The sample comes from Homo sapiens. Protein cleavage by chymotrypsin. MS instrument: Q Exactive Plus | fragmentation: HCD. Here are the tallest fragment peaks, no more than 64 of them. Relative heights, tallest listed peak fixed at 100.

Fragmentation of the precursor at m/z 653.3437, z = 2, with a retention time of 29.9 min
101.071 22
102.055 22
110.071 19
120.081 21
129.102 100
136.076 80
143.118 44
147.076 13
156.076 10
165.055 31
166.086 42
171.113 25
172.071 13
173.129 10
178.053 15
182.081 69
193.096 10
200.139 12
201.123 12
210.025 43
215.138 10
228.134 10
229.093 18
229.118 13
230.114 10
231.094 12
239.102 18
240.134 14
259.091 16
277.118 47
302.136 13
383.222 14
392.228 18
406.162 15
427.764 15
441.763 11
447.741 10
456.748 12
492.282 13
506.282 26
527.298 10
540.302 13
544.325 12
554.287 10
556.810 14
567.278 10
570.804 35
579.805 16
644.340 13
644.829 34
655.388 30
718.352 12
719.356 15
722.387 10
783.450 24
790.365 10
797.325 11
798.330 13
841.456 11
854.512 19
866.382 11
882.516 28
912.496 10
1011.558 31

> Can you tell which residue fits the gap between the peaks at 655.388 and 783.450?
For a gap of 128.062, the match is glutamine (Q), with residue mass 128.059.

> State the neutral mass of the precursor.
1304.673 Da; that is (m/z − 1.00728) times 2.

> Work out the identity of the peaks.
y1 +F = 166.086; b2 +AV = 171.113; b5 +ERA = 527.298; b6 +K = 655.388; b7 +Q = 783.450; b7 2+ = 392.228; b8 +V = 882.516; b8 2+ = 441.763; b9 +E = 1011.558; b9 2+ = 506.282; b10 2+ +E = 570.804; y2-H2O = 277.118; y3-H2O = 406.162; b7-H2O 2+ = 383.222; a2 = 143.118; parent-H2O 2+ = 644.340; parent-NH3 2+ = 644.829; imm(Q) = 101.071; imm(E) = 102.055; imm(F) = 120.081

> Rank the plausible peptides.
1. AVERAKQVEEF (firm, 99%)